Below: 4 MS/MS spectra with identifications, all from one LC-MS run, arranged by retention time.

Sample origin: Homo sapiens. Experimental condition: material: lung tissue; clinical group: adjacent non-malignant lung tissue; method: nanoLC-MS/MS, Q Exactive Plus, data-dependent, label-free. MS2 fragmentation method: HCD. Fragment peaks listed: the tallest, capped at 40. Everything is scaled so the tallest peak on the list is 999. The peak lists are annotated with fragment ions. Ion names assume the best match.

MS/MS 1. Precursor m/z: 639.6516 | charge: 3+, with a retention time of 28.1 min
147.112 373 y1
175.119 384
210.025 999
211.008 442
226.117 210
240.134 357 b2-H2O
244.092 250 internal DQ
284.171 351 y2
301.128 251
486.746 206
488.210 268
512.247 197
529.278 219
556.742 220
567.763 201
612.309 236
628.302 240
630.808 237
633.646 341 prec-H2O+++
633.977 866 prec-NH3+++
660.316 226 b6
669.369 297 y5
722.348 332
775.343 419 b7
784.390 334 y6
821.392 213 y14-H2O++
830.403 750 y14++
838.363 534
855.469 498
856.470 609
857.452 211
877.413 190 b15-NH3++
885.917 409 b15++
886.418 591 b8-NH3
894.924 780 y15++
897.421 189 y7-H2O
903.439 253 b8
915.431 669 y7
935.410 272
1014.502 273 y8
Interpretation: KESESVDKVMDQKEHK - 99%
Precursor error: +1.1 ppm | Order not shown by the fragments: S3-V6, Q12-E14

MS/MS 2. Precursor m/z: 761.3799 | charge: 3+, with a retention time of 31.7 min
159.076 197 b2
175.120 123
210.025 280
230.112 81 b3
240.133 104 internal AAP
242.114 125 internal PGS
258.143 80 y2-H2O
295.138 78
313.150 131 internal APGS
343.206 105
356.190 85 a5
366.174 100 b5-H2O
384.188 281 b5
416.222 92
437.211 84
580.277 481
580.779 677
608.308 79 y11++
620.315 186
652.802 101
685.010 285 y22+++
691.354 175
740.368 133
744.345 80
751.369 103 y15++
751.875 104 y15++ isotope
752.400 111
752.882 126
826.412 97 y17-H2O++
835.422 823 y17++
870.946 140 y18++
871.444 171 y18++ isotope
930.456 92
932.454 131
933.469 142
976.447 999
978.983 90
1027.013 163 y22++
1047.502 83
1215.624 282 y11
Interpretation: SAAPGSAAPAAGSAPAAAEEKKDEK - 90%
Precursor error: -0.3 ppm | Order not shown by the fragments: S1-A2, P4-G5, S6-A7, P9-A10, A11-A14, P15-K25

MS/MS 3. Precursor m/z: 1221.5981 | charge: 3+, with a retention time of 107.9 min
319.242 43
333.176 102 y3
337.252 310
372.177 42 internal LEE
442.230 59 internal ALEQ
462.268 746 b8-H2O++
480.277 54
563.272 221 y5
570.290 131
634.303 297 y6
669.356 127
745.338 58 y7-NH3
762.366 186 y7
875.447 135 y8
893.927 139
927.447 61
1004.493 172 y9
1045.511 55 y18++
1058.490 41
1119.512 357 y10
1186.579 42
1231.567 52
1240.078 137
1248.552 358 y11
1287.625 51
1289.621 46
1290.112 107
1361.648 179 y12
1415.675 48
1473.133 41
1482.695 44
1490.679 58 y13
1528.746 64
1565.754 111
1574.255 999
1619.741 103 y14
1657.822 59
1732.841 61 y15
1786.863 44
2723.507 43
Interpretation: KSKRALEQQVEEM[Oxidation]KTQLEELEDELQATEDAK - 90%
Precursor error: -7.3 ppm | Order not shown by the fragments: K1-M13, K14-Q16, T27-E28, D29-K31

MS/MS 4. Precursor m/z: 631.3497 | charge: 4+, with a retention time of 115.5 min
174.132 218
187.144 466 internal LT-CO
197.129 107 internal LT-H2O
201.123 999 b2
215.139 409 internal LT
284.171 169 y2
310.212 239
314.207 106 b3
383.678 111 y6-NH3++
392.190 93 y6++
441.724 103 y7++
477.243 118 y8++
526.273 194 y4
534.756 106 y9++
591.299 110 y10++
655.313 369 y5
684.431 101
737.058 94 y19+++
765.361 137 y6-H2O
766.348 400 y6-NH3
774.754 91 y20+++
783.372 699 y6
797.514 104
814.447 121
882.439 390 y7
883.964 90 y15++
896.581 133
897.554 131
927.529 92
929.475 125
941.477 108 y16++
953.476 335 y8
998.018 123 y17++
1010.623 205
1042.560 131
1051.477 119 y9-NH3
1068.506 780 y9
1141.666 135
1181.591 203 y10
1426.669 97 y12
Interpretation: TVLTLLDKLVNMLDAVQENQHK - 99%
Precursor error: +4.9 ppm | Order not shown by the fragments: T1-V2, T4-L5, K8-V10, N11-M12, N19-Q20, H21-K22